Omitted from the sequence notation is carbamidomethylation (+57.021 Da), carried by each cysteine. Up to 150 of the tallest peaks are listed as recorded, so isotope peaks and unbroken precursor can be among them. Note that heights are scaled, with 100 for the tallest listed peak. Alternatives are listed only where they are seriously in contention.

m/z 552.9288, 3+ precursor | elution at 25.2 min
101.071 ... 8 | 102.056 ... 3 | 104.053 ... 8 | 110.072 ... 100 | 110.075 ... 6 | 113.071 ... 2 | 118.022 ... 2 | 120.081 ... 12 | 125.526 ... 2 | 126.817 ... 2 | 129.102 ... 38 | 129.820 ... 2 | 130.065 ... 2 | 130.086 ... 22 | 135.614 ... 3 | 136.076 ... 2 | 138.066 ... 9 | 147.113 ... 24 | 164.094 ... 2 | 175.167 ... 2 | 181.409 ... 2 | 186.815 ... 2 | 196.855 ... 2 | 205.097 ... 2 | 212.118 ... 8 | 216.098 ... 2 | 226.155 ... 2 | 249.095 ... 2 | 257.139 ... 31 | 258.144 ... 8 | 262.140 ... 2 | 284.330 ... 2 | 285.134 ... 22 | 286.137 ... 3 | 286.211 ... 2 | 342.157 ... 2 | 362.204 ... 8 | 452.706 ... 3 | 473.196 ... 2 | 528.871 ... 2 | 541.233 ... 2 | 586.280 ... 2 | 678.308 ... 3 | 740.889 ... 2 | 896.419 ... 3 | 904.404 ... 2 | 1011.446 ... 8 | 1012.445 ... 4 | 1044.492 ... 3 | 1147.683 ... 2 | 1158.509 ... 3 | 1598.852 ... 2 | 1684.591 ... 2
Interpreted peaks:
* 147.11 = y1 +K
* 362.20 = y3 +SQ
* 285.13 = b2 +HF
* 342.16 = b3 +G
* 473.20 = b4 +M
* 586.28 = b5 +L
* 129.10 = y1-H2O
* 130.09 = y1-NH3
* 678.31 = y11-NH3^2
* 257.14 = a2
* 205.10 = internal-FG
* 216.10 = internal-SQ
* 101.07 = immonium Q
* 104.05 = immonium M
* 110.07 = immonium H
* 120.08 = immonium F
* 258.14 = a2 M+1
* 286.14 = b2 M+1
Assignment: HFGMLHRWDDSQK
Reliability: 99%
PTMs: none
Formula: C73H105N23O20S
Monoisotopic mass: 1655.7627 Da
Matched intensity: 75%
Taxon: Mus musculus
Neutral mass: 1655.765 Da
Order not shown by the fragments: H1-F2, H6-D10, S11-Q12

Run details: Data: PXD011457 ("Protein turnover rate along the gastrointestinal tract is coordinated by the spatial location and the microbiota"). The sample comes from Mus musculus. The study measures protein turnover and expression of intestinal epithelial cell proteins in mice by in vivo stable isotope labelling over time. Five intestinal segments are compared, and germ-free mice are compared with conventionally raised mice. Conditions of this sample: fraction: SAX fraction pH 3. Proteins were subjected to digestion with trypsin. The fragments were produced by HCD.